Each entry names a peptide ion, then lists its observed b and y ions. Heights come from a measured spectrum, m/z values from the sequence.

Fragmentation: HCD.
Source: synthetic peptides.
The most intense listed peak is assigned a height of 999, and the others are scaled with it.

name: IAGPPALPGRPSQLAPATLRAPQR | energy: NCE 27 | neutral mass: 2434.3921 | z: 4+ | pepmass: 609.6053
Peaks
185.1284 (103) <b2>,
242.1499 (49) <b3>,
339.2027 (20) <b4>,
400.2303 (1) <y3>,
436.2554 (63) <b5>,
471.2674 (2) <y4>,
502.6231 (3) <y14^3>,
505.2987 (7) <y9^2>,
507.2926 (23) <b6>,
540.8173 (6) <y10^2>,
554.6568 (2) <y15^3>,
557.8220 (1) <b12^2>,
573.6639 (9) <y16^3>,
597.3593 (4) <y11^2>,
606.0148 (470) <y17^3>,
620.3766 (23) <b7>,
621.8513 (2) <b13^2>,
643.7095 (135) <y18^3>,
661.3886 (3) <y12^2>,
667.3886 (115) <y19^3>,
699.7395 (999) <y20^3>,
704.9046 (2) <y13^2>,
732.0905 (137) <y21^3>,
751.0976 (615) <y22^3>,
753.4310 (14) <y14^2>,
754.4341 (5) <b23^3>,
774.7766 (305) <y23^3>,
908.5187 (2) <y17^2>,
1049.1056 (1) <y20^2>

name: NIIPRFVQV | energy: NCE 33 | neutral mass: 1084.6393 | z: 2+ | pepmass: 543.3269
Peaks
118.0863 (26) <y1>,
228.1343 (474) <b2>,
246.1448 (17) <y2>,
341.2183 (72) <b3>,
345.2133 (4) <y3>,
371.2239 (9) <b6^2>,
373.2214 (7) <y6^2>,
429.7634 (4) <y7^2>,
594.3722 (7) <b5>,
648.3828 (25) <y5>,
741.4406 (81) <b6>,
745.4355 (999) <y6>,
840.5090 (57) <b7>,
858.5196 (530) <y7>,
968.5676 (35) <b8>,
971.6036 (7) <y8>

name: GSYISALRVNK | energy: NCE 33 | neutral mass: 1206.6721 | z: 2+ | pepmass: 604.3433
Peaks
145.0608 (10) <b2>,
147.1128 (57) <y1>,
261.1557 (30) <y2>,
308.1241 (127) <b3>,
360.2242 (16) <y3>,
394.2429 (35) <y7^2>,
421.2082 (15) <b4>,
450.7849 (85) <y8^2>,
508.2402 (8) <b5>,
516.3253 (43) <y4>,
532.3166 (55) <y9^2>,
575.8326 (30) <y10^2>,
579.2773 (9) <b6>,
629.4093 (95) <y5>,
700.4464 (192) <y6>,
787.4785 (999) <y7>,
848.4625 (35) <b8>,
900.5625 (326) <y8>,
947.5309 (16) <b9>,
1061.5739 (30) <b10>,
1063.6259 (33) <y9>

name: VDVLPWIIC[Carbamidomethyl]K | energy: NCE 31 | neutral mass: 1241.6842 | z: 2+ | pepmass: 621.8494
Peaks
147.1128 (48) <y1>,
215.1026 (309) <b2>,
307.1435 (199) <y2>,
314.1711 (617) <b3>,
408.7255 (195) <y6^2>,
420.2275 (187) <y3>,
533.3116 (110) <y4>,
719.3909 (101) <y5>,
816.4437 (999) <y6>,
929.5277 (158) <y7>,
1028.5962 (53) <y8>,
1143.6230 (58) <y9>

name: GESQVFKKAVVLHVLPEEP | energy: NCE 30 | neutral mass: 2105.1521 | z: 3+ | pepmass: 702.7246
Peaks
116.0706 (999) <y1>,
187.0713 (49) <b2>,
245.1132 (23) <y2>,
374.1558 (14) <y3>,
402.1619 (25) <b4>,
471.2086 (92) <y4>,
488.2665 (18) <b9^2>,
501.2303 (49) <b5>,
537.8007 (17) <b10^2>,
643.8770 (21) <b12^2>,
648.2988 (23) <b6>,
712.4064 (184) <b13^2>,
761.9407 (465) <b14^2>,
818.4827 (659) <b15^2>,
867.0091 (18) <b16^2>,
904.4887 (25) <b8>,
931.5303 (317) <b17^2>,
975.5258 (21) <b9>,
996.0516 (524) <b18^2>,
1074.5942 (25) <b10>,
1286.7467 (27) <b12>,
1522.8740 (24) <b14>